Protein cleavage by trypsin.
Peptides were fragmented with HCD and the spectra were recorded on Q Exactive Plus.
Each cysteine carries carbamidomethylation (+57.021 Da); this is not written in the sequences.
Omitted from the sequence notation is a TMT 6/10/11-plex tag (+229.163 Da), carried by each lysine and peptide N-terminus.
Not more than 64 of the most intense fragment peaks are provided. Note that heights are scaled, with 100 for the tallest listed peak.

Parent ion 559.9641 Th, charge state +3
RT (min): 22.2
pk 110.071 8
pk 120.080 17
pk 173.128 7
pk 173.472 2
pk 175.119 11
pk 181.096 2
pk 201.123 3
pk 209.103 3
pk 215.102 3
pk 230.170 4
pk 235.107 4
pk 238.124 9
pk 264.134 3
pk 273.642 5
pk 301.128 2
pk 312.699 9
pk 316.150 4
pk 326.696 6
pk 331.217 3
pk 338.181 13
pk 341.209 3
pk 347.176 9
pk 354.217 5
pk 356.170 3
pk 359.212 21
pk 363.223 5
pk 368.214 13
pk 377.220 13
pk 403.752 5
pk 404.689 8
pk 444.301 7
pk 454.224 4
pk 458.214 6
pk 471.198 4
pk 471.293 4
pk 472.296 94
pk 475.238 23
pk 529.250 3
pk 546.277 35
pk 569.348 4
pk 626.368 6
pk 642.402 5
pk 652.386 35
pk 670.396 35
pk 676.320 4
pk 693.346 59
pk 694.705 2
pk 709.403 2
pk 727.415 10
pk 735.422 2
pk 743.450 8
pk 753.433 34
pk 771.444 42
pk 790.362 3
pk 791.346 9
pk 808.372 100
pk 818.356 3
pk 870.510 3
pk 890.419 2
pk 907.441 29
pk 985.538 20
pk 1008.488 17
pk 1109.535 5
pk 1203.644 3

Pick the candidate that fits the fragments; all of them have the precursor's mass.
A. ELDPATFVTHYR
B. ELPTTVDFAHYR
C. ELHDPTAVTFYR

Answer: B, ELPTTVDFAHYR. Count the b and y ions that match: 8 for A, 22 for B and 4 for C.

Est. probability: 99%
Annotated peaks: 110.07 -> immonium H, 120.08 -> immonium F, 173.13 -> int. TV-CO, 175.12 -> y1, 201.12 -> int. TV, 209.10 -> int. AH, 215.10 -> int. VD, 230.17 -> tag ion, 238.12 -> y3++, 273.64 -> y4++, 301.13 -> int. HY, 316.15 -> int. TVD, 331.22 -> a1, 338.18 -> y2, 347.18 -> y5++, 356.17 -> int. FAH, 359.21 -> b1, 404.69 -> y6++, 444.30 -> a2, 454.22 -> y7++, 458.21 -> y3-NH3, 471.20 -> int. DFAH, 472.30 -> b2, 475.24 -> y3, 529.25 -> y4-NH3, 546.28 -> y4, 569.35 -> b3, 642.40 -> a4, 652.39 -> b4-H2O, 670.40 -> b4, 676.32 -> y5-NH3, 693.35 -> y5, 743.45 -> a5, 753.43 -> b5-H2O, 771.44 -> b5, 790.36 -> y6-H2O, 791.35 -> y6-NH3, 808.37 -> y6, 870.51 -> b6, 890.42 -> y7-NH3, 907.44 -> y7, 985.54 -> b7, 1008.49 -> y8, 1109.54 -> y9, 1203.64 -> b9